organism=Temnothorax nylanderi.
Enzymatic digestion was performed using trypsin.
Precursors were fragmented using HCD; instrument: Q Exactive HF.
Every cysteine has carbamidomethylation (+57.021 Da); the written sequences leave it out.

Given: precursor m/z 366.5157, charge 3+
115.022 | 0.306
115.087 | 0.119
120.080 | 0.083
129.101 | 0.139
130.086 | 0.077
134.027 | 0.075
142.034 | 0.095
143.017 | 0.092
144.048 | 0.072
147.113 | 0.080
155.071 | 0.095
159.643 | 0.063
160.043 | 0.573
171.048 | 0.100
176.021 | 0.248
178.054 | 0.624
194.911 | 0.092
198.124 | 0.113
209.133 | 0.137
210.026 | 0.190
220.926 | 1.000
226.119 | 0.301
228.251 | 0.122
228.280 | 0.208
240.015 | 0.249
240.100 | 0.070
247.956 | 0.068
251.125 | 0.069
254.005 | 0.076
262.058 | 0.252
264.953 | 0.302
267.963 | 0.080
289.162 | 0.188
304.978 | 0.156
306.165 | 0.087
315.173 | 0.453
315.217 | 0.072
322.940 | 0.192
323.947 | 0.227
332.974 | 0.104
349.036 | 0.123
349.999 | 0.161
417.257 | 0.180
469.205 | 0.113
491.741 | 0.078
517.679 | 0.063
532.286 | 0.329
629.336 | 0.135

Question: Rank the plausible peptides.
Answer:
#1 PQQDPDNRK - 98%

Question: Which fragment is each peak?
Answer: 147.11 = y1, 417.26 = y3, 209.13 = y3²⁺, 532.29 = y4, 629.34 = y5, 315.17 = y5²⁺, 226.12 = b2, 469.21 = b4, 129.10 = y1-H2O, 130.09 = y1-NH3, 306.17 = y5-H2O²⁺, 491.74 = y8-H2O²⁺, 198.12 = a2

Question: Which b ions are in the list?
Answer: b2 and b4.